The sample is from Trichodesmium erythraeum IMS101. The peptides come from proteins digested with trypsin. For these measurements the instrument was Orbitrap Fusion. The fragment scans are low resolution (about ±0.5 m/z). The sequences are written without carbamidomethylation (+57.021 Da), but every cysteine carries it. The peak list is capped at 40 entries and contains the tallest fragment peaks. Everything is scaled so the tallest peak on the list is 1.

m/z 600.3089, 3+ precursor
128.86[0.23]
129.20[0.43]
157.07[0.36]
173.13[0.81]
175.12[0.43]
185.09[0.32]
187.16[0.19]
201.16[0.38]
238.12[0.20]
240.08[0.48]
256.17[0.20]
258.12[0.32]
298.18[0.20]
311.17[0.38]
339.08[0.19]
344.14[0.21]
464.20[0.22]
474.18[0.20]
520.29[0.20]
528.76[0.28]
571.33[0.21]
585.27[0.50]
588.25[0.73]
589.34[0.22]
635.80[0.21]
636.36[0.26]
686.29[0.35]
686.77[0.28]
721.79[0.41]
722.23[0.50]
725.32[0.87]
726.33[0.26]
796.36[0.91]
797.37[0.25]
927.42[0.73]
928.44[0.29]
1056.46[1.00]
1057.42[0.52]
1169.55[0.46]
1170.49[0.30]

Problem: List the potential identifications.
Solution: GVTVATTIEMAHNAIDR (99%)

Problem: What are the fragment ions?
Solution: 1056.46 is y9 | 796.36 is y7 | 725.32 is y6 | 927.42 is y8 | 588.25 is y5 | 1057.42 is y9 isotope | 722.23 is y13(2+) | 585.27 is y10(2+) | 240.08 is b3-18 | 1169.55 is y10 | 175.12 is y1 | 129.20 is a2 | 157.07 is b2 | 686.29 is y12(2+) | 258.12 is b3 | 1170.49 is y10 isotope | 928.44 is y8 isotope | 528.76 is y9(2+) or b11-18(2+) | 726.33 is y6 isotope | 797.37 is y7 isotope | 589.34 is y5 isotope | 464.20 is y8(2+) | 635.80 is y11(2+) | 571.33 is y5-17 | 238.12 is y4(2+) | 474.18 is y4 | 339.08 is b4-18